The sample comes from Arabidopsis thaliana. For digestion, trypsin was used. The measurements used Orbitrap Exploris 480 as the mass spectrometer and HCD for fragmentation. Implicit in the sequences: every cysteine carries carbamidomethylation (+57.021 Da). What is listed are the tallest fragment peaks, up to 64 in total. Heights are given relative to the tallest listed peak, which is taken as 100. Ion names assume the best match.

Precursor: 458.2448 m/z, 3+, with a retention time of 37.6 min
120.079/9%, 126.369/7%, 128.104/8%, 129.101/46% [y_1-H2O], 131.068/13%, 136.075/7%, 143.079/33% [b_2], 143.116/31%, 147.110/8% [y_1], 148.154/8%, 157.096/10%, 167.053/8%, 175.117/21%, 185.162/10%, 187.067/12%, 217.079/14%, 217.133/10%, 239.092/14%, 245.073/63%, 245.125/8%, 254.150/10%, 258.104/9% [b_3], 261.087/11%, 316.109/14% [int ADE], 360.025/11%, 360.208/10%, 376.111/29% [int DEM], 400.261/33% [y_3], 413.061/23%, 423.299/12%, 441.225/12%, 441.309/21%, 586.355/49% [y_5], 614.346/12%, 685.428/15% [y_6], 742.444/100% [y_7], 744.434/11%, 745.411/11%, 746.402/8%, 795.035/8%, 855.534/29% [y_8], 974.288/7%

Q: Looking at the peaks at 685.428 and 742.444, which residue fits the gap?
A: The observed gap, 57.016, agrees with the residue mass of glycine (G), 57.021.

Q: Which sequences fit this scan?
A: AADEMIGVSVPRK (0.99)

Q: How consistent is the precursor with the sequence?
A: Error in ppm: -4.0 (calculated m/z 458.2466).

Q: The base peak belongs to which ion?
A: The ion observed at m/z 742.444 is y_7. It represents the last 7 residues (GVSVPRK), charge 1+.

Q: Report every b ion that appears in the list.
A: b2 and b3.

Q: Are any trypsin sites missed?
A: The number of missed sites is 1: after R12.